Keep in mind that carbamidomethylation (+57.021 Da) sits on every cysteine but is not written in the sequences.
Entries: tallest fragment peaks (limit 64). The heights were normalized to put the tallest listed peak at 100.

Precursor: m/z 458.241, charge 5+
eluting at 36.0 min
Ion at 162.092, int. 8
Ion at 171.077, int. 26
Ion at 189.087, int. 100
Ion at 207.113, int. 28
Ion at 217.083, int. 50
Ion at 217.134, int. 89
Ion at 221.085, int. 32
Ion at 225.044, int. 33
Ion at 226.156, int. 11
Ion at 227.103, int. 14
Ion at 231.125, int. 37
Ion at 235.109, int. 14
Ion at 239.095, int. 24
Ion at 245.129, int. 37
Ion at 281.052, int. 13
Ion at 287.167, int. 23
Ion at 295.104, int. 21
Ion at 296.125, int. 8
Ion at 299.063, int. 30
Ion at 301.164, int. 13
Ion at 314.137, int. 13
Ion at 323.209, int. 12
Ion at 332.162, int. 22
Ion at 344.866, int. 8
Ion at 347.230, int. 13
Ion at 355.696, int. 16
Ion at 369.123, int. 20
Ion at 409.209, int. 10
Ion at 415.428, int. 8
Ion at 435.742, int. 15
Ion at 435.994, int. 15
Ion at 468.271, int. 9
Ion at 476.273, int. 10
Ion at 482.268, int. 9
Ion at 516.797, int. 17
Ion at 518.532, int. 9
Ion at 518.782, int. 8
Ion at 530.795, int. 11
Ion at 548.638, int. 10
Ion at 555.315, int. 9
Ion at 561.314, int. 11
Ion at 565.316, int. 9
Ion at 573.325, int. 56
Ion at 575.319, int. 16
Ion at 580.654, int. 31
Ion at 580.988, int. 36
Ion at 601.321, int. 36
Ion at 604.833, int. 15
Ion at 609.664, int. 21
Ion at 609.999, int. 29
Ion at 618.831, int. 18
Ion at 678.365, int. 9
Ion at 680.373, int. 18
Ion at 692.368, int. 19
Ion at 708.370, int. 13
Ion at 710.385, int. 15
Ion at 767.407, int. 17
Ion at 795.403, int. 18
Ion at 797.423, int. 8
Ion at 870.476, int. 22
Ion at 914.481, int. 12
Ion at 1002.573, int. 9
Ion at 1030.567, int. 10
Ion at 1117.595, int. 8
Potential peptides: {"SEPFSPS[+27.9949]LRPEPPKHPESIK": "tentative, 60%", "SEPFSPSLRPEPPK[+27.9949]HPESIK": "doubtful, 15%", "SEPFS[+27.9949]PSLRPEPPKHPESIK": "doubtful, 5%", "other": "doubtful, 20%"}
The doubt is over which residue is modified.
Measured neutral mass: 2286.169 Da
Peak labels (best match):
- y3, 347.230
- y4, 476.273
- y5, 573.325
- y5^2, 287.167
- y6, 710.385
- y6^2, 355.696
- y8^2, 468.271
- y9^2, 516.797
- y9^3, 344.866
- y15^2, 870.476
- y15^3, 580.654
- y16^3, 609.664
- b2, 217.083
- b3, 314.137
- y5-H2O, 555.315
- y6-H2O, 692.368
- b3-H2O, 296.125
- a2, 189.087
- int. PPK, 323.209
- int. PFS, 332.162
- int. PS[+27.9949]LRPE, 708.370
- y15^3 13C, 580.988
- y16^3 13C, 609.999

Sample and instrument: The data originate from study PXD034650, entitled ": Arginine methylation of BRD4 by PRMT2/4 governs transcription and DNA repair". The biological source of the sample is Homo sapiens. Sample details: strain: HEK293T; material: Myc-BRD4 immunoprecipitate gel band; genotype: overexpression of Myc-BRD4. Proteins were digested with trypsin. For these measurements the instrument was Orbitrap Fusion Lumos and fragmentation was done by HCD.